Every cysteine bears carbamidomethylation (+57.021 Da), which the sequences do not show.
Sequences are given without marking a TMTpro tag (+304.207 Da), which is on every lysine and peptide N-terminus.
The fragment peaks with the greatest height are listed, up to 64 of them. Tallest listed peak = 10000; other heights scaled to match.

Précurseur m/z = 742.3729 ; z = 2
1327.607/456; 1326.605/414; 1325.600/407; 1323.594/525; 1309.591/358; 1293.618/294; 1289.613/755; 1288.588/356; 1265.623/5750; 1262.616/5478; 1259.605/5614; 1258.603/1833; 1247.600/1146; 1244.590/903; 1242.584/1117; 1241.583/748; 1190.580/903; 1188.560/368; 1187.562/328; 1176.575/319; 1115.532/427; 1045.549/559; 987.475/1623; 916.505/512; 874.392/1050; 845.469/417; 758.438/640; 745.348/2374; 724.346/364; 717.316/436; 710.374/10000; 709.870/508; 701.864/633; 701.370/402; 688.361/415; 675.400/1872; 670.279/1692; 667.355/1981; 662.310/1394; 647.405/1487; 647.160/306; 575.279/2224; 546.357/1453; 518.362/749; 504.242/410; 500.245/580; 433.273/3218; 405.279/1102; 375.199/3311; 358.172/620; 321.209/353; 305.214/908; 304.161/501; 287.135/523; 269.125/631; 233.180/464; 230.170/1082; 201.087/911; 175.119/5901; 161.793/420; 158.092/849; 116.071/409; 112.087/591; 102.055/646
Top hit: QLEM[+15.9949]SAEAER [99%]
Calculated mass: 1482.7309 Da
Source protein: Plectin (PLEC, Q15149)
Position in protein: 2512-2521
Taxon: Homo sapiens
Observed mass: 1482.731 Da
Stretches of unproven order: none
Matched peaks: imm(E) at 102.055 | imm(R-NH3) at 112.087 | y1-NH3 at 158.092 | y1 at 175.119 | y2-NH3 at 287.135 | y2 at 304.161 | tag ion at 305.214 | y3-NH3 at 358.172 | y3 at 375.199 | a1 at 405.279 | b1 at 433.273 | y4 at 504.242 | a2 at 518.362 | b2 at 546.357 | y5 at 575.279 | a3 at 647.405 | y6 at 662.310 | b3 at 675.400 | p-CH4SO^2 at 710.374 | y7-CH4SO at 745.348 | b4-CH4SO at 758.438 | b5-CH4SO at 845.469 | y8-CH4SO at 874.392 | b6-CH4SO at 916.505 | y9-CH4SO at 987.475 | b7-CH4SO at 1045.549

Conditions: In terms of species, the sample is from Homo sapiens. PC3 cells treated with gemfibrozil or DMSO, heat-challenged at several temperatures, soluble proteins digested, TMT16 labelled and pooled per temperature, fractionated offline, analysed on a Q Exactive. Sample details: strain: PC3; fraction: 18. Proteolytic enzyme: trypsin. Spectra from Q Exactive, fragmentation method HCD.